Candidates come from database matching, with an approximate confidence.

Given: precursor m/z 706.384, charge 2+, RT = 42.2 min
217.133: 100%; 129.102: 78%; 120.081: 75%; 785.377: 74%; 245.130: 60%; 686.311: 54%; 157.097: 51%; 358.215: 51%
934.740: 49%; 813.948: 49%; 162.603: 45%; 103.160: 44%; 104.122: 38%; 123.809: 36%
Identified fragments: 686.311 y5, 785.377 y6 +V, 157.097 b2 +GV, 129.102 a2, 217.133 internal-PF-CO, 245.130 internal-PF, 358.215 internal-LPF, 120.081 imm(F)
Possible sequences:
1) GVLPFLVDFYNK (high, 90%)
PTMs: none | Formula: C70H102N14O17 | Calculated mass: 1410.7547 Da | Matched intensity: 67% | Cleavages seen: 3 of 11 | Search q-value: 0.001 | From protein: Importin N-terminal domain-containing protein (H312_02335, A0A059EZI2) | Residues: 705-716 | Measured neutral mass: 1410.753 Da | Residues whose order the peaks leave open: G1-V2, L3-L6, D8-K12

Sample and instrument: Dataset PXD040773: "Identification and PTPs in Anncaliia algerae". Derived from Anncaliia algerae. Protein digestion was performed with trypsin. Peptides were fragmented with HCD and the spectra were recorded on Q Exactive HF.